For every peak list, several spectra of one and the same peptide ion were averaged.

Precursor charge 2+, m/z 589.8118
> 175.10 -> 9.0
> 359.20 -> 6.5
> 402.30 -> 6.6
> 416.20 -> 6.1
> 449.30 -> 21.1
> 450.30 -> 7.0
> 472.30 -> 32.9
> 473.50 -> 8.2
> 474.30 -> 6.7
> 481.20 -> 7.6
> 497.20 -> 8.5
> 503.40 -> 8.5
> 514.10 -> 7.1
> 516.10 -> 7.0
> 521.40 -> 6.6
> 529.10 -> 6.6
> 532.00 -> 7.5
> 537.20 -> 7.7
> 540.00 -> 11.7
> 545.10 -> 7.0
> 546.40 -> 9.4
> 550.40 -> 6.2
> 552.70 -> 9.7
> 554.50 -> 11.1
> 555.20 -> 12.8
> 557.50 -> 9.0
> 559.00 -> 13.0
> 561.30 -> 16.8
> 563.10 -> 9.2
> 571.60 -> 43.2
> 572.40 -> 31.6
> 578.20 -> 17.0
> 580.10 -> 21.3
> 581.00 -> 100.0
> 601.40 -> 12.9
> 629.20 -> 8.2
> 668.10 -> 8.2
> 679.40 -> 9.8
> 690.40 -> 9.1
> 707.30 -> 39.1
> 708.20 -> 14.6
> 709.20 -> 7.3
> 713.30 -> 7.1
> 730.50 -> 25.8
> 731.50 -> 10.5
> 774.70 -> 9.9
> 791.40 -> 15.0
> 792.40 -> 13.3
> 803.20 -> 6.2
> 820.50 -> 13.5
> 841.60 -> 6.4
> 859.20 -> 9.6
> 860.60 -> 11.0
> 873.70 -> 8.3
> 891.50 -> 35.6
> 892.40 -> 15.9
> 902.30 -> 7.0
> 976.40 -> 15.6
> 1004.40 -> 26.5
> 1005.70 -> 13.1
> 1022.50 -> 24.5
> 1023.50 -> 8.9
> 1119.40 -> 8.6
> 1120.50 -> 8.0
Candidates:
1. RYEEELAIR [confident]
Elemental formula: C51H83N15O17; Share of listed intensity explained: 52%; Bond coverage: 7 of 8; Source protein: Coronin-like protein crn1 (crn1, O13923)
Interpreted peaks: prec-H2O^2+ = 581.00 | b5 = 707.30 | b7 = 891.50 | y4 = 472.30 | b8 = 1004.40 | y6 = 730.50 | y8 = 1022.50 | b3 = 449.30 | b4 = 578.20 | b4-NH3 = 561.30 | b7 iso1 = 892.40 | b5 iso1 = 708.20 | b6 = 820.50 | y5 = 601.40 | y6 iso1 = 731.50 | b5-NH3 = 690.40 | y1 = 175.10 | y8 iso1 = 1023.50 | y6-NH3 = 713.30 | b3 iso1 = 450.30 | y3 = 359.20 | y7-H2O = 841.60 | a4 = 550.40 | b6-NH3 = 803.20

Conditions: The sample was obtained from Schizosaccharomyces pombe. Frag. method: CID. Fragment m/z values are accurate only to about 0.5.